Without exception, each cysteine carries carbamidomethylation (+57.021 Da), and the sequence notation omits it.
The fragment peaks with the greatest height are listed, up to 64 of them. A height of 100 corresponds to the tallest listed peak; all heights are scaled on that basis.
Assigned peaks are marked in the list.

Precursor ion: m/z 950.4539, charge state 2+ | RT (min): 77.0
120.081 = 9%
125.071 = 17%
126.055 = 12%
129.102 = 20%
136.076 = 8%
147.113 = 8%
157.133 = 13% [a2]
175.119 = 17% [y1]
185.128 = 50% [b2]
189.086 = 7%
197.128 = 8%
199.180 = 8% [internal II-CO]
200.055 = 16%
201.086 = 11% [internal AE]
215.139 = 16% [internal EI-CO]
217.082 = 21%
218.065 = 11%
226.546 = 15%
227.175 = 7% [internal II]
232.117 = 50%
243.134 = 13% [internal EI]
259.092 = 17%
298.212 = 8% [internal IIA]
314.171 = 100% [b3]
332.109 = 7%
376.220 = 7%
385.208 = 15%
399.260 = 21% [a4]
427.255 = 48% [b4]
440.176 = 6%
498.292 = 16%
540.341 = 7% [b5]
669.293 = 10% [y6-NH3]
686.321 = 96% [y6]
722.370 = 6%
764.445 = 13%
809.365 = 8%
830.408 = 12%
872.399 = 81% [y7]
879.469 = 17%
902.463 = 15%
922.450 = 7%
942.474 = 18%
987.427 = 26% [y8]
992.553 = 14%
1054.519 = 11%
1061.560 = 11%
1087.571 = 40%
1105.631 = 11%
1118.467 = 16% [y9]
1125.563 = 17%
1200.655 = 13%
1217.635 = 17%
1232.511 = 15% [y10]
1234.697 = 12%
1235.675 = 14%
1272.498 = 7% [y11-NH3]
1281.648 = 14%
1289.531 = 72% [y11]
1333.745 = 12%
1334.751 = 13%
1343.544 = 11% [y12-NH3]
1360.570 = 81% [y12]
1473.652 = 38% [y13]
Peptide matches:
- IAEIIAGNMDWPGNNER, high
Modifications: none
Molecular formula: C81H126N24O27S
Theoretical neutral mass: 1898.8945 Da
Mass error: -0.7 ppm
Explained intensity: 58%
Backbone bonds with an ion: 11 of 16
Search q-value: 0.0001
Protein match: CotH protein (Ferpe_1819, H9UEC7)
Protein's organism: Fervidobacterium pennivorans
Precursor neutral mass: 1898.893 Da
Residues whose order the peaks leave open: I1-A2, P12-E16
Probable second peptide in the scan: LGDGNYGVAGVM(ox)FDITQK (2+, m/z 950.96): y1 147.11, y3 376.22, y9 1054.52, y10 1125.56, y12 1281.65

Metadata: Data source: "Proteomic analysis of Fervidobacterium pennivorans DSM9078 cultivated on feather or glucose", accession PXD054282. Species sampled: Fervidobacterium pennivorans DSM 9078. Experimental condition: strain: DSM 9078; genome: CP003260. Proteolysis was carried out with trypsin. Data were collected on Orbitrap Exploris 480.